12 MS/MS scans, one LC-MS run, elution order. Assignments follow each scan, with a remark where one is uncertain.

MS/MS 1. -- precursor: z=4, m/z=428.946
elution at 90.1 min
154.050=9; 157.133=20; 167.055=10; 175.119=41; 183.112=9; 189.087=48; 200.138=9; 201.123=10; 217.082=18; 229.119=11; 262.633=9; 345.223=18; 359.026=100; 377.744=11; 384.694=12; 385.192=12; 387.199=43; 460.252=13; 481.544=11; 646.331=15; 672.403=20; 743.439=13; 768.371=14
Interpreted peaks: none
Putative peptide: none found

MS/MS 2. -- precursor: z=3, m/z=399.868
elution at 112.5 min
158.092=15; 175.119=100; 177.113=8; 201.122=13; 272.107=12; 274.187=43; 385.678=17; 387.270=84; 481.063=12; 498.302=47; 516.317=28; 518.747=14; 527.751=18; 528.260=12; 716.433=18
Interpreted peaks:
y1: 175.119
y2: 274.187
b2: 201.122
y1-NH3: 158.092
Putative peptide: LSTPM[Oxidation]ASGYVR (25%)

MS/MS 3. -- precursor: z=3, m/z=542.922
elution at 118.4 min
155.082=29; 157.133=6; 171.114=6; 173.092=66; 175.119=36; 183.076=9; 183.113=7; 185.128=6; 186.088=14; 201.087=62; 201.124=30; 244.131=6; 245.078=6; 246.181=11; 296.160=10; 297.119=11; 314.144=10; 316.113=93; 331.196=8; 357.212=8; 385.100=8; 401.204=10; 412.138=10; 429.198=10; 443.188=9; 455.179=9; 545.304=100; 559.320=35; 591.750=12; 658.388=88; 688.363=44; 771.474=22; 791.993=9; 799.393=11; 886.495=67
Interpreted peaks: none
Putative peptide: none found

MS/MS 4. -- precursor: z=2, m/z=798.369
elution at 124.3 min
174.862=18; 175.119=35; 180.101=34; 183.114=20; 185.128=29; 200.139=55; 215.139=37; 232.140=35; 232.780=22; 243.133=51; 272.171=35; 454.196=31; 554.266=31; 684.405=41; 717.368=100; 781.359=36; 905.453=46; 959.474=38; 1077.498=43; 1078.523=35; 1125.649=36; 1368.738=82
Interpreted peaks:
y1: 175.119
y2: 232.140
y8: 905.453
y10: 1077.498
b2: 243.133
a2: 215.139
Putative peptide: LEEFGDSQMDVIGR (85%)

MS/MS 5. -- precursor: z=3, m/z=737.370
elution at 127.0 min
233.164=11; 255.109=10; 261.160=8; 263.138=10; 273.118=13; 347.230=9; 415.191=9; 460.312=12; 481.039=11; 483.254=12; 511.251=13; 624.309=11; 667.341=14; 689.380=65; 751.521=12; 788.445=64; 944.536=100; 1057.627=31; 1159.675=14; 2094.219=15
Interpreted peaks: none
Putative peptide: not identified
Seems to contain ions of: AAGNTLGVVGGDLSLK/2 at m/z 736.41, with y3 347.230, b5 415.191, y4 460.312, y7 689.380, y10 944.536, y11 1057.627

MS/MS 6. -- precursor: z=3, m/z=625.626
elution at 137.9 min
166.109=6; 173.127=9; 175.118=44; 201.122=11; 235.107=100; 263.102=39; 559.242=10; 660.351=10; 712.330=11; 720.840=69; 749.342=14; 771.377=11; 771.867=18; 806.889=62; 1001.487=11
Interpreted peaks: none
Putative peptide: not identified

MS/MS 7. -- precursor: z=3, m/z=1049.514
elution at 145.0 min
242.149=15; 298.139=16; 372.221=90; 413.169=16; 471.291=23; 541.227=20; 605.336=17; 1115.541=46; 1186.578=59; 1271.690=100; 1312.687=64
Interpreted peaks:
y4: 372.221
y5: 471.291
y11: 1115.541
y12: 1186.578
int(QL): 242.149
int(PAE): 298.139
int(PAED): 413.169
int(PAEDQ): 541.227
Putative peptide: FQFTQLNTGAAPAEDQLQAGAEC[Carbamidomethyl]QVVGPAK (60%)

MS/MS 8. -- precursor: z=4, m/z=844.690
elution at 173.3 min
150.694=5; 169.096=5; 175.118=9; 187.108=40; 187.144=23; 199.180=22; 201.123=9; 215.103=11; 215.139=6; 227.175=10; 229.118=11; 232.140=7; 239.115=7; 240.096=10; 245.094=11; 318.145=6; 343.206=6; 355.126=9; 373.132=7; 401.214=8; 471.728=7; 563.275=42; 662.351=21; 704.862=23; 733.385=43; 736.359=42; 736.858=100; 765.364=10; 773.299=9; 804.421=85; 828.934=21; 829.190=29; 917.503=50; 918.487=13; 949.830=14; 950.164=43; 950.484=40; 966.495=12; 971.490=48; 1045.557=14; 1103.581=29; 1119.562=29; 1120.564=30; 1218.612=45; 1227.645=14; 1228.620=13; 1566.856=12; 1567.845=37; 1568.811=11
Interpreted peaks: none
Putative peptide: unknown
Seems to contain ions of: DVEQDWLAAVTTEGR/2 at m/z 845.41, with y1 175.118, b2 215.103, y2 232.140, y5 563.275, y6 662.351, y7 733.385, y8 804.421, y9 917.503, y10 1103.581, y11 1218.612

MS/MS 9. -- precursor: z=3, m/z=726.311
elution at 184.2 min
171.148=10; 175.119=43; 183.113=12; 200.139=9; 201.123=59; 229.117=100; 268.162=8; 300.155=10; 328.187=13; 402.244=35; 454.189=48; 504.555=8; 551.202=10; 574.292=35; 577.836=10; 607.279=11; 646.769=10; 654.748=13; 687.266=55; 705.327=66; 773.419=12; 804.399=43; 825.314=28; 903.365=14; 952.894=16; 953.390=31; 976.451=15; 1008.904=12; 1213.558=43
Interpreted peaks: none
Putative peptide: not identified

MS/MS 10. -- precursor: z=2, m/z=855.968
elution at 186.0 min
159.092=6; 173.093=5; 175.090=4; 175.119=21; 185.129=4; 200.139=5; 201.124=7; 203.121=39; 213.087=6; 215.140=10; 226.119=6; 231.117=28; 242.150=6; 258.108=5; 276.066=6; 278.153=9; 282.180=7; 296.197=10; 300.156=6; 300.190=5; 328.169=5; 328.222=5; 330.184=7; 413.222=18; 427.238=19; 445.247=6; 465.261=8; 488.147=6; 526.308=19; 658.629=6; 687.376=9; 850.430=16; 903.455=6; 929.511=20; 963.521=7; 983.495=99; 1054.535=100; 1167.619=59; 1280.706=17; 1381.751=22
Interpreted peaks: none
Putative peptide: no confident match

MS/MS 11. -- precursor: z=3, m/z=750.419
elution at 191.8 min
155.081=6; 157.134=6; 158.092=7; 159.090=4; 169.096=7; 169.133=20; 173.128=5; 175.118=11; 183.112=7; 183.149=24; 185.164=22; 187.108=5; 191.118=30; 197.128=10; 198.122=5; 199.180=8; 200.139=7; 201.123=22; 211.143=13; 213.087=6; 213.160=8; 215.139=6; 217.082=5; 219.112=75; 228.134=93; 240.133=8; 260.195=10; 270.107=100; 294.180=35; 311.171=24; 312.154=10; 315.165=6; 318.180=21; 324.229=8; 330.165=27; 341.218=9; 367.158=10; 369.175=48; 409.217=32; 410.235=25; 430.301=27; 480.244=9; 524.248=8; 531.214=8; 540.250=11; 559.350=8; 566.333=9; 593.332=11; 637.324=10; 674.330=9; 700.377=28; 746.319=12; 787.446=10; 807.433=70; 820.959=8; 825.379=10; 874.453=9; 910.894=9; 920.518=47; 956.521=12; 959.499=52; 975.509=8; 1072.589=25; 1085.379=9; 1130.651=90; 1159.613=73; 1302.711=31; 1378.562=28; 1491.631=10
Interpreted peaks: none
Putative peptide: no reliable match

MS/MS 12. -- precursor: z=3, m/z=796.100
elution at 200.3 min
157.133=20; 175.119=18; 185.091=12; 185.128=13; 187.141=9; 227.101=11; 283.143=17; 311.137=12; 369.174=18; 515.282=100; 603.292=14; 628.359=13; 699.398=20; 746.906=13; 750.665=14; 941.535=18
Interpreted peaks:
y5: 515.282
y6: 628.359
y7: 699.398
y9: 941.535
int(AL-CO): 157.133
int(AL): 185.128
int(PAEA): 369.174
Putative peptide: GKGISAEALQTFIEELAIPAEAK (60%)

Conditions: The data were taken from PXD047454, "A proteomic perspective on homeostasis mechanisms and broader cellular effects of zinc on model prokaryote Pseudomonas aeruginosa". The specimen is from Pseudomonas aeruginosa PAO1. Proteins were subjected to digestion with trypsin. The spectra were recorded on Q Exactive.